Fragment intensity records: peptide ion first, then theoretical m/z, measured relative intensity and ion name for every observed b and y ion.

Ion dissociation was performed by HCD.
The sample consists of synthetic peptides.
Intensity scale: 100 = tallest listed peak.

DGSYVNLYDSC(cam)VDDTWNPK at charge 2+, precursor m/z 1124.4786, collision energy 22
147.113	1	y1
244.166	66	y2
260.088	7	b3
358.208	31	y3
423.151	19	b4
522.219	43	b5
544.288	7	y4
636.262	16	b6
645.336	13	y5
749.346	60	b7
760.362	10	y6
863.872	10	y14^2+
875.389	27	y7
912.410	26	b8
913.407	23	y15^2+
974.458	13	y8
994.938	7	y16^2+
1027.437	14	b9
1114.469	7	b10
1134.488	20	y9
1221.521	39	y10
1274.499	2	b11
1336.547	72	y11
1373.568	7	b12
1488.595	2	b13
1499.611	100	y12
1612.695	25	y13
1704.669	3	b15
1726.738	50	y14
1825.806	7	y15
1890.749	3	b16

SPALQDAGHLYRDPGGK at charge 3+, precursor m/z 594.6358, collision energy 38
131.081	1	y3^2+
147.113	10	y1
185.092	38	b2
204.134	12	y2
256.129	38	b3
261.156	16	y3
358.208	100	y4
369.213	4	b4
453.246	1	y8^2+
473.235	2	y5
497.272	1	b5
521.775	6	y9^2+
550.286	3	y10^2+
577.285	2	b11^2+
585.804	10	y11^2+
612.299	2	b6
629.337	7	y6
643.318	6	y12^2+
707.347	5	y13^2+
712.849	1	b13^2+
740.357	1	b8
763.889	8	y14^2+
792.400	18	y7
799.408	9	y15^2+
905.484	19	y8
1042.543	7	y9
1099.564	8	y10
1153.564	1	b11
1170.601	9	y11
1285.628	5	y12
1413.687	1	y13

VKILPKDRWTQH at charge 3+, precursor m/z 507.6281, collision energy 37
156.077	90	y1
228.171	17	b2
341.255	10	b3
385.183	3	y3
485.746	7	y7^2+
534.273	100	y8^2+
571.262	2	y4
590.815	28	y9^2+
647.357	11	y10^2+
711.404	3	y11^2+
727.363	8	y5
970.485	13	y7
1067.538	54	y8
1180.622	3	y9

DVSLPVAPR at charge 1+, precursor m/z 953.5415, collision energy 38
175.119	26	y1
215.103	44	b2
272.172	51	y2
302.135	69	b3
343.209	23	y3
415.219	11	b4
512.271	12	b5
539.330	40	y5
652.414	12	y6
682.377	3	b7
739.446	6	y7
838.515	100	y8

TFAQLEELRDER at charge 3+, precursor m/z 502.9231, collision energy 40
175.119	100	y1
249.123	22	b2
304.162	90	y2
320.160	5	b3
344.690	11	y5^2+
409.212	8	y6^2+
419.188	4	y3
473.733	8	y7^2+
530.275	18	y8^2+
561.303	20	b5
594.304	18	y9^2+
629.823	56	y10^2+
703.357	8	y11^2+